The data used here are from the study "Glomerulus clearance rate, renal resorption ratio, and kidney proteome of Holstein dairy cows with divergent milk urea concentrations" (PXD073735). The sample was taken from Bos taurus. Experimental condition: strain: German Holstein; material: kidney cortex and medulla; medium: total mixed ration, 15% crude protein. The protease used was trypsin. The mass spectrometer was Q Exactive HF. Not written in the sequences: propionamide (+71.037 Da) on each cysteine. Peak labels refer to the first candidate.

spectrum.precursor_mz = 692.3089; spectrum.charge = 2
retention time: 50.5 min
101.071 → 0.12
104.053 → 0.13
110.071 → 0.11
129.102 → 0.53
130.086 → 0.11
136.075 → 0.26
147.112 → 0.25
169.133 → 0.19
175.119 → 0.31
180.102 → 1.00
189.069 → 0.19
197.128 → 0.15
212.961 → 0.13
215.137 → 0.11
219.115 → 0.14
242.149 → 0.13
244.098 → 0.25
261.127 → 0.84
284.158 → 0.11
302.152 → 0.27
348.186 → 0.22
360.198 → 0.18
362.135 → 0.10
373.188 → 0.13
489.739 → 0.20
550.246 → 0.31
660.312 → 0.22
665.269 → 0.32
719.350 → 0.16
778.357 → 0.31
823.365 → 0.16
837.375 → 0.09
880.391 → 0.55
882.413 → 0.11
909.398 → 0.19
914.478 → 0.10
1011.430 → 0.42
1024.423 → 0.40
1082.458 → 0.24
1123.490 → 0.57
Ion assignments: 147.11: y1 | 348.19: y4 | 550.25: y6 | 665.27: y7 | 778.36: y8 | 909.40: y9 | 1024.42: y10 | 1123.49: y11 | 261.13: b2 | 360.20: b3 | 719.35: b6 | 129.10: y1-H2O | 130.09: y1-NH3 | 197.13: b2-CH4SO | 660.31: prec-CH4SO++ | 362.14: int. M[Oxidation]VD | 104.05: imm(M)
Proposed sequence: IM[Oxidation]VDMLDSDGSGK
P(correct): 0.99
Not ruled out: none in contention
Modified residues: oxidation on M2 | Formula: C55H94N14O23S2 | Calculated monoisotopic mass: 1382.6058 Da | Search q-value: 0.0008 | From protein: Calpain-2 catalytic subunit (CAPN2, Q27971) | Taxon: Bos taurus | Order not fixed by the main ion series: I1-M2, S8-D9, G10-G12